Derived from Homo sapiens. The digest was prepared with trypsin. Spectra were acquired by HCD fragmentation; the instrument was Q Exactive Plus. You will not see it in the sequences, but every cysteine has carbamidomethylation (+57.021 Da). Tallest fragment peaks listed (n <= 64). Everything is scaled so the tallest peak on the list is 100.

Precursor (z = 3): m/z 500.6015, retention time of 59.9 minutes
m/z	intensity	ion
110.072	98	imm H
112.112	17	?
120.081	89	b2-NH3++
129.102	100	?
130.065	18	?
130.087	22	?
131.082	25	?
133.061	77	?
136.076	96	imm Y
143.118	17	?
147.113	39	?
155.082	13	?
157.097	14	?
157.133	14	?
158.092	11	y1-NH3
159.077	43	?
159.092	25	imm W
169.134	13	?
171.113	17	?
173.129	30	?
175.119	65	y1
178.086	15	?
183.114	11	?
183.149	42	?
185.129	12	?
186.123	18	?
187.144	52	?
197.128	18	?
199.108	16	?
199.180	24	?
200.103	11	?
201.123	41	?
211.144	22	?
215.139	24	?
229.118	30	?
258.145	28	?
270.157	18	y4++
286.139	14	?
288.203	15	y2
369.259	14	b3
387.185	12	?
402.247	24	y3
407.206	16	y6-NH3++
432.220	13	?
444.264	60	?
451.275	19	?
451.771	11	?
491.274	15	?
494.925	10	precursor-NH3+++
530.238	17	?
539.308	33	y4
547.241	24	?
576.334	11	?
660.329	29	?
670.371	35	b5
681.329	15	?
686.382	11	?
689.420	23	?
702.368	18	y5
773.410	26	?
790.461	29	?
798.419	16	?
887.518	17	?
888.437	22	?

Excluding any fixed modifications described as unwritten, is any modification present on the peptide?
The answer is no.

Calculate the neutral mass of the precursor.
1498.783 Da, found by subtracting 1.00728 from the m/z and multiplying the difference by 3.

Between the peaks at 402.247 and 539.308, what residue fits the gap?
The residue mass of histidine (H) is 137.059, which matches the gap of 137.061.

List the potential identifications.
RVLWDQYHNLR
P(correct): 99%

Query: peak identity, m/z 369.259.
m/z 369.259 is identified as b3, representing the first 3 residues (RVL), charge 1+.

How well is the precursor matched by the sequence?
Using the theoretical m/z of 500.6004, one obtains an error of +2.2 ppm.

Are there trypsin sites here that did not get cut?
No cut occurred after R1, so the count is 1.

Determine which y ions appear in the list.
y1, y2, y3, y4 and y5.